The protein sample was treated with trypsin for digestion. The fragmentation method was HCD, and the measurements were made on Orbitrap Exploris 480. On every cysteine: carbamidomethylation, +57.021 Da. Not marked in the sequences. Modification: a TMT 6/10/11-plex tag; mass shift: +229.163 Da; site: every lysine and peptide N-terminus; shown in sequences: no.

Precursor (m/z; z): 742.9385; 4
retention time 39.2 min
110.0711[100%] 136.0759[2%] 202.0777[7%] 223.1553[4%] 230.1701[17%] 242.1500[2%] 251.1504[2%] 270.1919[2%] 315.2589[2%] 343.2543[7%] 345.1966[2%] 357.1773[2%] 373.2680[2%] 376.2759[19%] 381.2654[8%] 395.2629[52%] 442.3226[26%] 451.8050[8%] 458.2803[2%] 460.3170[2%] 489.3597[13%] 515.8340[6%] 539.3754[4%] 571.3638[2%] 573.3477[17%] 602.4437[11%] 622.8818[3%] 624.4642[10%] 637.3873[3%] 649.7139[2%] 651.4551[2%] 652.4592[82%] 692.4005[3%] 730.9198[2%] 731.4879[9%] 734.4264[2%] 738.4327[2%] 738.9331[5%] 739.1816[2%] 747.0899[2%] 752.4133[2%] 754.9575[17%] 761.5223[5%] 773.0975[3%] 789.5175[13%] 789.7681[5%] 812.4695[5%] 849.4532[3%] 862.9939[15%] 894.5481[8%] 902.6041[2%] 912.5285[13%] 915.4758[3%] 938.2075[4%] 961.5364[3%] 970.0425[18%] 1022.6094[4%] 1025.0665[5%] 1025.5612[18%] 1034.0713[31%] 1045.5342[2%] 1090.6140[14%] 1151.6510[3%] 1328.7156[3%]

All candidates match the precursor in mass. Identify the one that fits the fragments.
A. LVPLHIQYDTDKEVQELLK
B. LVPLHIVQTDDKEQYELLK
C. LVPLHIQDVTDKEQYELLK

LVPLHIQDVTDKEQYELLK, listed as C. Per candidate, the matched b and y ions number 18 for A, 24 for B and 30 for C.

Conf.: 99%
Assigned peaks:
imm. H 110.07
imm. Y 136.08
int(LH-28) 223.16
cleaved tag 230.17
int(IQ) 242.15
int(LH) 251.15
a1 315.26
b1 343.25
int(IQD) 357.18
y1 376.28
b5^2+ 395.26
b2 442.32
b6^2+ 451.81
y2 489.36
b7^2+ 515.83
b3 539.38
b8^2+ 573.35
y3 602.44
b9^2+ 622.88
a4 624.46
b13^3+ 649.71
b4 652.46
b14^3+ 692.40
b11^2+ 730.92
y4 731.49
parent-18^4+ 738.43
y8^2+ 754.96
a5 761.52
y15^3+ 773.10
b5 789.52
b16^3+ 789.77
y9^2+ 812.47
y10^2+ 862.99
y5 894.55
b6 902.60
y11^2+ 912.53
y12-17^2+ 961.54
y12^2+ 970.04
y6 1022.61
y13-18^2+ 1025.07
y13-17^2+ 1025.56
y13^2+ 1034.07
y14^2+ 1090.61
y7 1151.65